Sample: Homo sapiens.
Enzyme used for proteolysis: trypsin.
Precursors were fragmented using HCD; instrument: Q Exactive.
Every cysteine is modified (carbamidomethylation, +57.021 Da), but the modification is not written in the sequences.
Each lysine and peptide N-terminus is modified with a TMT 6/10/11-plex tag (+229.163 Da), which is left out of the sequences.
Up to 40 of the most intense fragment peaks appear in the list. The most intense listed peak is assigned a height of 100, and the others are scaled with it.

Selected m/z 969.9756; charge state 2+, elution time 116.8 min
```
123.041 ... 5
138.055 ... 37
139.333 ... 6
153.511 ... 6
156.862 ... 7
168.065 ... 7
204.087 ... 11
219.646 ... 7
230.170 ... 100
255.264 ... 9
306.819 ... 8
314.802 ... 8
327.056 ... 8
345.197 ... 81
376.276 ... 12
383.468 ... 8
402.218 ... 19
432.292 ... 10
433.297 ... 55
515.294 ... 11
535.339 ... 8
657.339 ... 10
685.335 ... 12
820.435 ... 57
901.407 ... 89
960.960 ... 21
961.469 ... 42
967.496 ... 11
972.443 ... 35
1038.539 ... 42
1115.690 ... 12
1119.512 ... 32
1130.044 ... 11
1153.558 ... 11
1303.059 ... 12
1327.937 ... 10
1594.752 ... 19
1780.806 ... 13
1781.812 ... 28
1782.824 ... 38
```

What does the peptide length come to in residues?
It has 15 residues.

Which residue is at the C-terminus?
That is lysine (K).

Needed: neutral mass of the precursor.
A neutral mass of 1937.937 Da follows from (m/z − 1.00728) × 2.

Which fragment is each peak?
y1 +K	376.276
y2 +G	433.297
y6	820.435
y7 +F	967.496
y8 +A	1038.539
y9 +D	1153.558
y14	1594.752
b1 +D	345.197
b2 +G	402.218
b5 +PGE	685.335
b7 +TD	901.407
b8 +A	972.443
b9 +F	1119.512
a5	657.339
precursor-18(2+)	960.960
precursor-17(2+)	961.469
cleaved tag	230.170

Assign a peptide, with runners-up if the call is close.
DGPGETDAFGNSEGK [99%]

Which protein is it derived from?
Glutaminase kidney isoform, mitochondrial (GLS, O94925), residues 107 to 121.

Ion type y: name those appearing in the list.
y1, y2, y6, y7, y8, y9 and y14.

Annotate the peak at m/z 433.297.
m/z: 433.297 | Ion: y2 | Description: the last 2 residues (GK), charge 1+

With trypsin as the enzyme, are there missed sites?
It has none.